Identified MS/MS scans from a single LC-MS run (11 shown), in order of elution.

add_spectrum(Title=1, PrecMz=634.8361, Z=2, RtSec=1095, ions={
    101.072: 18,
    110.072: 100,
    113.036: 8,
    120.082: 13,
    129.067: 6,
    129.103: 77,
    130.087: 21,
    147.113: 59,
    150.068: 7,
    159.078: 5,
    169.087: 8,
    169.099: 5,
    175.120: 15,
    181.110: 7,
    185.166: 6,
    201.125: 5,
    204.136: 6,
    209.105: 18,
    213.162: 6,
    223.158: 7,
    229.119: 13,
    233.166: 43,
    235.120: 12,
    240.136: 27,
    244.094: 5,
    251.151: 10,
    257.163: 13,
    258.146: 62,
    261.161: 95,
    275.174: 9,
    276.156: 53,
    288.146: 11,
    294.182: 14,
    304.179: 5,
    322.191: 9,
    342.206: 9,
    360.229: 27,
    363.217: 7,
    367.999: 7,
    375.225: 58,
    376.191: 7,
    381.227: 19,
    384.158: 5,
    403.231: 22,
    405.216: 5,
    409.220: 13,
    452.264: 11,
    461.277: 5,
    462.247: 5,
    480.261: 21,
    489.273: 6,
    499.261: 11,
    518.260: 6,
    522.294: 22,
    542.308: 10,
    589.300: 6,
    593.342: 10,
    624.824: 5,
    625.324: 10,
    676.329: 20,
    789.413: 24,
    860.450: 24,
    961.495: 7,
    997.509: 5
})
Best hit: GTLHAISADGAQK 99%
Modifications: none | Share of listed intensity explained: 50% | Residues whose order the peaks leave open: G1-T2, G10-A11
Peak annotations: 101.072 = immonium Q, 110.072 = immonium H, 129.103 = y1-H2O, 130.087 = y1-NH3, 147.113 = y1, 159.078 = b2, 244.094 = ADG internal, 257.163 = y2-H2O, 258.146 = y2-NH3, 275.174 = y2, 322.191 = LHA internal, 381.227 = a4, 403.231 = y4, 409.220 = b4, 452.264 = a5, 462.247 = b5-H2O, 480.261 = b5, 499.261 = y10++, 518.260 = y5, 589.300 = y6, 593.342 = b6, 676.329 = y7, 789.413 = y8, 860.450 = y9, 997.509 = y10

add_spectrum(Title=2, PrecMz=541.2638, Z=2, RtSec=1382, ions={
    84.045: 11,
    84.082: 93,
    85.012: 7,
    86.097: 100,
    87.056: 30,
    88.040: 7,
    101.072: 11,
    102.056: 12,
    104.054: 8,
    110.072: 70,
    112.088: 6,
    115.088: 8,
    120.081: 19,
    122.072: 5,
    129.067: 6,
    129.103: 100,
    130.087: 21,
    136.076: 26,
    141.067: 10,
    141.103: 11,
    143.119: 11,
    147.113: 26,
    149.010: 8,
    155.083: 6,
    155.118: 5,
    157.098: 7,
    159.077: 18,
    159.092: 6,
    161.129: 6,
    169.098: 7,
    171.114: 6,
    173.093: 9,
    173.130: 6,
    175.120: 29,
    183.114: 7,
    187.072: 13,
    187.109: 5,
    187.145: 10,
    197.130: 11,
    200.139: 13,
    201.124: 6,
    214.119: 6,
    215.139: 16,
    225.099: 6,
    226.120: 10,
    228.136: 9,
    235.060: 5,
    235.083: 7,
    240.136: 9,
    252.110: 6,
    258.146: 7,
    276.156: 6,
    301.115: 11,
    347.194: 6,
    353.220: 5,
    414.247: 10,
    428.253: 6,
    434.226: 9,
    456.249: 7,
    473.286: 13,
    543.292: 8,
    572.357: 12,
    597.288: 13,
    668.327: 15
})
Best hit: ADNLAYSAEK 99%
Modifications: none | Share of listed intensity explained: 53% | Residues whose order the peaks leave open: A1-D2
Peak annotations: 84.045 = immonium E-H2O, 84.082 = immonium K-NH3, 86.097 = immonium L/I, 87.056 = immonium N, 88.040 = immonium D, 102.056 = immonium E, 129.103 = y1-H2O, 130.087 = y1-NH3, 136.076 = immonium Y, 147.113 = y1, 159.077 = a2, 187.072 = b2, 258.146 = y2-H2O, 276.156 = y2, 301.115 = b3, 347.194 = y3, 434.226 = y4, 597.288 = y5, 668.327 = y6

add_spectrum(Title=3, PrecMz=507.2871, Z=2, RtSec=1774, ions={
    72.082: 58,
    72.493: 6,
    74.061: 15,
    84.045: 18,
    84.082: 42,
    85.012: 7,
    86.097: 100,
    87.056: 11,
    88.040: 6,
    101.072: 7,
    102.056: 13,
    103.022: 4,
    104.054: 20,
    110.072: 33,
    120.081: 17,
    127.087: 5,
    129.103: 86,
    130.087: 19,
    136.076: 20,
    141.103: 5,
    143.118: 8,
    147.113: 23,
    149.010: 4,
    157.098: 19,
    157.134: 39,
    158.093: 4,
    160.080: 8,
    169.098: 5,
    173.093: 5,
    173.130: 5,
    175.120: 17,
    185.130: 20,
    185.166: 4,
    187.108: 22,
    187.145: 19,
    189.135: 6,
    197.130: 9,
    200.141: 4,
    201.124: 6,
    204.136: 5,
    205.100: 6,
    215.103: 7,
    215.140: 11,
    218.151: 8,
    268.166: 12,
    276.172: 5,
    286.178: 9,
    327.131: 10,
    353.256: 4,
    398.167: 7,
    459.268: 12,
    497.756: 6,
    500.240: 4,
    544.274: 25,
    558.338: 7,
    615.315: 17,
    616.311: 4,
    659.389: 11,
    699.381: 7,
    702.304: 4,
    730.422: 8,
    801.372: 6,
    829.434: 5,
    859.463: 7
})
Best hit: ALTLAPNDAK 99%
Modifications: none | Share of listed intensity explained: 49% | Residues whose order the peaks leave open: A1-L2, P6-D8
Peak annotations: 74.061 = immonium T, 84.082 = immonium K-NH3, 86.097 = immonium L/I, 87.056 = immonium N, 88.040 = immonium D, 129.103 = y1-H2O, 130.087 = y1-NH3, 147.113 = y1, 157.134 = a2, 185.130 = b2, 200.141 = y2-H2O, 201.124 = y2-NH3, 218.151 = y2, 268.166 = b3-H2O, 286.178 = b3, 327.131 = PND internal, 398.167 = APND internal, 544.274 = y5, 615.315 = y6

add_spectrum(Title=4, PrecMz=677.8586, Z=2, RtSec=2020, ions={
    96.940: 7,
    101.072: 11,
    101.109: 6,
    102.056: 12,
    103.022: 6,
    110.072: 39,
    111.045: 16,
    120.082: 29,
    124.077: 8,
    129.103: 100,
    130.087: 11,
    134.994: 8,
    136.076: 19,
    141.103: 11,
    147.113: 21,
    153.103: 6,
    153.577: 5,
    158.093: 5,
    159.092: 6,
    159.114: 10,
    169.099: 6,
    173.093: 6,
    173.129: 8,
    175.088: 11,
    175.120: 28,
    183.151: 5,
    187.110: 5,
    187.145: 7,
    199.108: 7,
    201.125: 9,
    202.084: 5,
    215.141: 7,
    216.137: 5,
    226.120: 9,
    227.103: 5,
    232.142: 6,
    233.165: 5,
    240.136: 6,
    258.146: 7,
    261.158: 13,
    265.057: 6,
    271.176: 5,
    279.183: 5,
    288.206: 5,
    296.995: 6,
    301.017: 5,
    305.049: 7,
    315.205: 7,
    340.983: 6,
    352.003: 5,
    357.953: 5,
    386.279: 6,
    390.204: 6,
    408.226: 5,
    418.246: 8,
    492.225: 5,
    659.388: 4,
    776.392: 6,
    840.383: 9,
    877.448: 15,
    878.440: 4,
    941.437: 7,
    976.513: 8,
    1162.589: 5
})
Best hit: KSVVTGVEM[Oxidation]FNK 99%
Modifications: oxidation on M9 | Share of listed intensity explained: 40% | Residues whose order the peaks leave open: K1-S2, G6-M9
Peak annotations: 101.109 = a1, 102.056 = immonium E, 120.082 = immonium F, 129.103 = y1-H2O, 130.087 = y1-NH3, 147.113 = y1, 199.108 = b2-NH3, 216.137 = b2, 261.158 = y2, 315.205 = b3, 408.226 = y3, 776.392 = y7-CH4SO, 840.383 = y7, 877.448 = y8-CH4SO, 941.437 = y8, 976.513 = y9-CH4SO

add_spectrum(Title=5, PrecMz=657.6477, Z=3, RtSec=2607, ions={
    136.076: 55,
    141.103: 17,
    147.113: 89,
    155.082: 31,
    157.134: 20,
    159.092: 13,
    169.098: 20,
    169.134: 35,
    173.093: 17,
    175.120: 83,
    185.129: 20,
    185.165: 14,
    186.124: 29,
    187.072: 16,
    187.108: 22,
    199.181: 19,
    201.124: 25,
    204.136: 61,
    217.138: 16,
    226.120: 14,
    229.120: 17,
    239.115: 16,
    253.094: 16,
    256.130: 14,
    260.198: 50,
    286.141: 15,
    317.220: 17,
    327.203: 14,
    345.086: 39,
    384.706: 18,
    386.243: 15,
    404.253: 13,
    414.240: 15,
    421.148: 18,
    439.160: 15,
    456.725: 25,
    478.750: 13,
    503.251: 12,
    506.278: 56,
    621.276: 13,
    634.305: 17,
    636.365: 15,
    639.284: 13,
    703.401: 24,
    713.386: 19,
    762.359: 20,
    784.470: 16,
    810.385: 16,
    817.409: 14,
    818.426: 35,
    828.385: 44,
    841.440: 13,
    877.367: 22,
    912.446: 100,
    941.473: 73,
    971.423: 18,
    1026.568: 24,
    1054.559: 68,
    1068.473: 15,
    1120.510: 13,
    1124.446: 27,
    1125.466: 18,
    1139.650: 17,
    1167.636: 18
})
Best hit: EGHDISVIDKDQNMVDR 99%
Modifications: none | Share of listed intensity explained: 18% | Residues whose order the peaks leave open: E1-G2, H3-D4, I5-S6, V7-I8, K10-D11, N13-D16
Peak annotations: 175.120 = y1, 187.072 = b2, 421.148 = b4-H2O, 439.160 = b4, 503.251 = y8++, 634.305 = y5, 639.284 = b6, 762.359 = y6, 912.446 = y16-H2O++, 1120.510 = y9

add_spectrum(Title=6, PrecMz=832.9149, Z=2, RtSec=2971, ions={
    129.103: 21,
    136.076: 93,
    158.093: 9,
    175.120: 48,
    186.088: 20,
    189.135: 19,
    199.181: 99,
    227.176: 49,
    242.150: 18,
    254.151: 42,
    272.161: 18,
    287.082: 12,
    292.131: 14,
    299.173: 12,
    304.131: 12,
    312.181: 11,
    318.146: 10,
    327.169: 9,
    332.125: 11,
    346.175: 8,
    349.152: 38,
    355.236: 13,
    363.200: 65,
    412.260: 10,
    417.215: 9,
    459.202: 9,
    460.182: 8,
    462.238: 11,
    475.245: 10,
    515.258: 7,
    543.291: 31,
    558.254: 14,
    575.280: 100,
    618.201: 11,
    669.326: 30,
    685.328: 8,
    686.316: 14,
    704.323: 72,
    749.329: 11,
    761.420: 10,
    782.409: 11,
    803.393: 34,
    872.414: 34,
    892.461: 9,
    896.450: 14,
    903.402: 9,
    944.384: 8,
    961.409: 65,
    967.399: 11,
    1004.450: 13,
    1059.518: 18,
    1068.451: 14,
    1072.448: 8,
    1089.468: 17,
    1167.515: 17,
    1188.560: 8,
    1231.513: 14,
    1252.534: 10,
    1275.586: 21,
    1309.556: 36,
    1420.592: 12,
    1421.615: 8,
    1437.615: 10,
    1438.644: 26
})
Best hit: LLYSEYNIGHYHR 99%
Modifications: none | Share of listed intensity explained: 31% | Residues whose order the peaks leave open: G9-H10
Peak annotations: 136.076 = immonium Y, 158.093 = y1-NH3, 175.120 = y1, 199.181 = a2, 227.176 = b2, 312.181 = y2, 475.245 = y3, 669.326 = y5, 782.409 = y6, 896.450 = y7, 1059.518 = y8, 1188.560 = y9, 1275.586 = y10, 1438.644 = y11
Probable second peptide in the scan: IIQGYQC[Carbamidomethyl]VEPDSTR, 2+, precursor 833.40. Ions: 355.236 = b3, 363.200 = y3, 412.260 = b4, 575.280 = y5, 704.323 = y6, 803.393 = y7

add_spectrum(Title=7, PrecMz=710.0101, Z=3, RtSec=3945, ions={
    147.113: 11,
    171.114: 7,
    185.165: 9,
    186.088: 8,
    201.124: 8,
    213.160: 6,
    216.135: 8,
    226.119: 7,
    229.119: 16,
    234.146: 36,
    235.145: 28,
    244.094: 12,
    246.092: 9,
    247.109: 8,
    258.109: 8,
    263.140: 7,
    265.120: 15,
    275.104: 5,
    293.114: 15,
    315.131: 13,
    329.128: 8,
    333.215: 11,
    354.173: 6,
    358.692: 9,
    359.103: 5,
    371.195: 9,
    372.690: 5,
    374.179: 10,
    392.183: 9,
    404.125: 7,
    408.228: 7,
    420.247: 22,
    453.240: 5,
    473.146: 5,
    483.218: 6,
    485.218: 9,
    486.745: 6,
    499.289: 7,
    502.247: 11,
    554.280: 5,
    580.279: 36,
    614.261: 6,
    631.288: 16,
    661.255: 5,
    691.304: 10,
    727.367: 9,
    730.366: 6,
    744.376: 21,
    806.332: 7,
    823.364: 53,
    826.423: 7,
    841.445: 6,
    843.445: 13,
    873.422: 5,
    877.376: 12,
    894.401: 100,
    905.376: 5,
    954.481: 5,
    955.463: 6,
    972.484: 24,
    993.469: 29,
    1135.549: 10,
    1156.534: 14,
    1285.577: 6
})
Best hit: MNKQELVEYVANEC[Carbamidomethyl]SVSK 99%
Modifications: carbamidomethylation on C14 | Share of listed intensity explained: 86% | Residues whose order the peaks leave open: M1-N2, K3-Q4, N12-E13
Peak annotations: 147.113 = y1, 171.114 = VA internal, 185.165 = LV-CO internal, 186.088 = AN internal, 201.124 = VE-CO internal, 213.160 = LV internal, 216.135 = y2-H2O, 229.119 = VE internal, 234.146 = y2, 235.145 = YV-CO internal, 244.094 = NE internal, 246.092 = b2, 258.109 = QE internal, 263.140 = YV internal, 265.120 = EY-CO internal, 275.104 = EY-H2O internal, 293.114 = EY internal, 315.131 = ANE internal, 333.215 = y3, 371.195 = QEL internal, 372.690 = b6++, 392.183 = VEY internal, 404.125 = NEC[Carbamidomethyl] internal, 420.247 = y4, 485.218 = b4-NH3, 486.745 = b8++, 499.289 = KQEL internal, 502.247 = b4, 580.279 = y5, 614.261 = b5-NH3, 631.288 = b5, 691.304 = y6-H2O, 744.376 = b6, 806.332 = y7-NH3, 823.364 = y7, 826.423 = b7-NH3, 843.445 = b7, 877.376 = y8-NH3, 894.401 = y8, 954.481 = b8-H2O, 955.463 = b8-NH3, 972.484 = b8, 993.469 = y9, 1135.549 = b9, 1156.534 = y10, 1285.577 = y11

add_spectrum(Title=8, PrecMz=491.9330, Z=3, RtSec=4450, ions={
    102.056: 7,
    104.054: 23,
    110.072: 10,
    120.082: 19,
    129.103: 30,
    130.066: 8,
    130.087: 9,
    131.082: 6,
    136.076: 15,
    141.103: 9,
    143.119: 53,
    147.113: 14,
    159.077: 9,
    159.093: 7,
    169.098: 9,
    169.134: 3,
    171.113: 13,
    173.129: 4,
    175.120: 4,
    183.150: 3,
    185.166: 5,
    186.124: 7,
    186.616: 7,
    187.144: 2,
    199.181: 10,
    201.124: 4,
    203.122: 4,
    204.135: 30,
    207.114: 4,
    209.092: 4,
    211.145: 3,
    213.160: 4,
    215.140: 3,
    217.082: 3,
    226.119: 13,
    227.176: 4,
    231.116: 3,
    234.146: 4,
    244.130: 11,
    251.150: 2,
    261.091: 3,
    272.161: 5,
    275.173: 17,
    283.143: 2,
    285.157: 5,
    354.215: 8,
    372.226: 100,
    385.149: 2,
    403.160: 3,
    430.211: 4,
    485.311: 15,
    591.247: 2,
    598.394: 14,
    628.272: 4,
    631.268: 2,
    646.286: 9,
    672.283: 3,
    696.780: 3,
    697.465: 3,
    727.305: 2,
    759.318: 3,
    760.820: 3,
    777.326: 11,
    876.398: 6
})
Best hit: DKWSEMVLIPAGK 99%
Modifications: none | Share of listed intensity explained: 68% | Residues whose order the peaks leave open: D1-K2, S4-E5
Peak annotations: 102.056 = immonium E, 104.054 = immonium M, 129.103 = y1-H2O, 130.087 = y1-NH3, 141.103 = PA-CO internal, 147.113 = y1, 159.093 = immonium W, 169.098 = PA internal, 183.150 = IP-CO internal, 185.166 = VL-CO internal, 186.124 = y2-H2O, 186.616 = y4++, 199.181 = LI-CO internal, 203.122 = MV-CO internal, 204.135 = y2, 211.145 = IP internal, 213.160 = VL internal, 217.082 = SE internal, 226.119 = b2-H2O, 227.176 = LI internal, 231.116 = MV internal, 244.130 = b2, 261.091 = EM internal, 275.173 = y3, 354.215 = y4-H2O, 372.226 = y4, 385.149 = WSE-H2O internal, 403.160 = WSE internal, 430.211 = b3, 485.311 = y5, 598.394 = y6, 628.272 = b5-H2O, 646.286 = b5, 697.465 = y7, 759.318 = b6-H2O, 777.326 = b6, 876.398 = b7

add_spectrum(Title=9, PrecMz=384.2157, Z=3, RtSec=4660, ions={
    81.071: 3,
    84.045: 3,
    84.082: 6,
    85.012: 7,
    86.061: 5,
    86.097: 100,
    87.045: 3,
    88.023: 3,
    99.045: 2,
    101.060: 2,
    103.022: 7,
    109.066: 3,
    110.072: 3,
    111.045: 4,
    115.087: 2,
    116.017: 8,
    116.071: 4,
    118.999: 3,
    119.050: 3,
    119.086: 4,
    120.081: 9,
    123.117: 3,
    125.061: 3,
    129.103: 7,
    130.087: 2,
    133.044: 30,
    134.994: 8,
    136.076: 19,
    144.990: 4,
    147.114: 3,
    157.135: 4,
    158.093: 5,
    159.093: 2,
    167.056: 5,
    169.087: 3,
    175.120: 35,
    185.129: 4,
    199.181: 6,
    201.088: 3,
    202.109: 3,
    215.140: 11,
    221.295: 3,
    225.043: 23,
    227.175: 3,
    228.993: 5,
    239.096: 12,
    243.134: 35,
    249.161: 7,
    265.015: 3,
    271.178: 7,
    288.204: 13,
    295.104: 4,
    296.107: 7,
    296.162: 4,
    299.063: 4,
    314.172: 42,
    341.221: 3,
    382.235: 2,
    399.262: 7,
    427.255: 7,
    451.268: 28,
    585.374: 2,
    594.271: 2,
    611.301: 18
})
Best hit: LEALIC[Carbamidomethyl]YIR 99%
Modifications: carbamidomethylation on C6 | Share of listed intensity explained: 66% | Residues whose order the peaks leave open: L1-E2
Peak annotations: 84.045 = immonium E-H2O, 86.097 = immonium L/I, 133.044 = immonium C(cam), 136.076 = immonium Y, 157.135 = AL-CO internal, 158.093 = y1-NH3, 175.120 = y1, 185.129 = AL internal, 199.181 = LI-CO internal, 201.088 = EA internal, 215.140 = a2, 227.175 = LI internal, 243.134 = b2, 271.178 = y2-NH3, 288.204 = y2, 296.162 = b3-H2O, 314.172 = b3, 399.262 = a4, 427.255 = b4, 451.268 = y3, 594.271 = y4-NH3, 611.301 = y4

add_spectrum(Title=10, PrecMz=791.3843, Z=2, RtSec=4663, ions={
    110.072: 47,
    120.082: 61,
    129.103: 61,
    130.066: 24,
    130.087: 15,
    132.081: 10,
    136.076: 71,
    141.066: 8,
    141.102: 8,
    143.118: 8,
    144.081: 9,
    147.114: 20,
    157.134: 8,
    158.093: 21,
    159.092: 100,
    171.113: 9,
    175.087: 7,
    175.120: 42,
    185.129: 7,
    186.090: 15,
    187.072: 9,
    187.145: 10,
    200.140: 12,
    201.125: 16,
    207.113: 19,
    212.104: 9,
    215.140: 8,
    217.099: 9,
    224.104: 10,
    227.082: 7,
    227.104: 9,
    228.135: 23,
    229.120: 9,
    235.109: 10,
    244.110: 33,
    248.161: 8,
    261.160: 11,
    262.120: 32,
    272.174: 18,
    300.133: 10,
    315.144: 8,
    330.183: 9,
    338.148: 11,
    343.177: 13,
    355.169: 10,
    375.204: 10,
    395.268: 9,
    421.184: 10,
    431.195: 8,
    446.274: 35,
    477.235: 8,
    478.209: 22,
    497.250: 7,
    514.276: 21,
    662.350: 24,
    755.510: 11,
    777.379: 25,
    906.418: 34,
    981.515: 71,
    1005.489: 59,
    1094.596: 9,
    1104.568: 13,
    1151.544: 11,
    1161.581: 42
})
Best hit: YAWGVVEDTDSLAR 99%
Modifications: none | Share of listed intensity explained: 48% | Residues whose order the peaks leave open: Y1-A2, T9-D10, S11-A13
Peak annotations: 136.076 = immonium Y, 157.134 = LA-CO internal, 158.093 = y1-NH3, 159.092 = immonium W, 175.120 = y1, 185.129 = LA internal, 201.125 = SL internal, 207.113 = a2, 217.099 = b2-H2O, 229.120 = VE internal, 235.109 = b2, 244.110 = WG internal, 315.144 = AWG internal, 343.177 = WGV internal, 421.184 = b3, 446.274 = y4, 478.209 = b4, 662.350 = y6, 777.379 = y7, 906.418 = y8, 1005.489 = y9, 1104.568 = y10, 1161.581 = y11
Probable second peptide in the scan: FNLNLPEQLPNQR, 2+, precursor 791.92. Ions: 262.120 = b2, 375.204 = b3, 514.276 = y4, 981.515 = y8, 1094.596 = y9

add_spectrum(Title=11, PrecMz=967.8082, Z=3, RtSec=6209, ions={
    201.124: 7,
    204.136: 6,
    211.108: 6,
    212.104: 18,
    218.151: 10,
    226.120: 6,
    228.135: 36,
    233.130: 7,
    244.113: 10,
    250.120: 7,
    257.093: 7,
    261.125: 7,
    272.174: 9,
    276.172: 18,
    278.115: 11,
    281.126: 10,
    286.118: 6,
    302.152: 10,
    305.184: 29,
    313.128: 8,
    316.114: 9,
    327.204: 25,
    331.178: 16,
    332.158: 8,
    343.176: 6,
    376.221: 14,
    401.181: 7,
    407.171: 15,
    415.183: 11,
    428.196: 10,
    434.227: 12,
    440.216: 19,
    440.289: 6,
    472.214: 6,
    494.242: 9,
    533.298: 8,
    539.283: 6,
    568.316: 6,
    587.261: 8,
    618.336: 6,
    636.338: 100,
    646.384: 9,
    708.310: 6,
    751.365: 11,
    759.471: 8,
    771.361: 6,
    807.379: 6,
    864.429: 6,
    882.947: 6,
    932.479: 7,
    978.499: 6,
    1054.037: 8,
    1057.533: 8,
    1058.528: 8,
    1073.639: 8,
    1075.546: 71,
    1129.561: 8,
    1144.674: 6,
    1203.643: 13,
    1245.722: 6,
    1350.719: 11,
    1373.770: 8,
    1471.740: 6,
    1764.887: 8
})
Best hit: WSGPGFYGWVAEDVFKPNLDPYASAK 99%
Modifications: none | Share of listed intensity explained: 64% | Residues whose order the peaks leave open: W1-P4, G5-Y7, G8-W9, A11-V14, N18-L19, A25-K26
Peak annotations: 201.124 = y2-NH3, 212.104 = PN internal, 218.151 = y2, 228.135 = NL internal, 233.130 = PY-CO internal, 261.125 = PY internal, 276.172 = FK internal, 302.152 = PGF internal, 305.184 = y3, 313.128 = b3-H2O, 316.114 = AED internal, 343.176 = GWV internal, 376.221 = y4, 407.171 = YGW internal, 415.183 = VAED internal, 428.196 = b4, 440.216 = PNLD internal, 539.283 = y5, 636.338 = y6, 751.365 = y7, 882.947 = y16++, 932.479 = y17++, 978.499 = y9, 1054.037 = y19++, 1057.533 = y10-H2O, 1058.528 = y10-NH3, 1075.546 = y10, 1203.643 = y11, 1350.719 = y12, 1764.887 = y16

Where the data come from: The study covers Candidatus Kuenenia stuttgartensis and Candidatus Brocadia sapporoensis. Recorded for this sample: material: enrichment culture biomass. Peptides were produced with trypsin as the protease. The peptide ions were fragmented by HCD; the mass spectrometer was Q Exactive.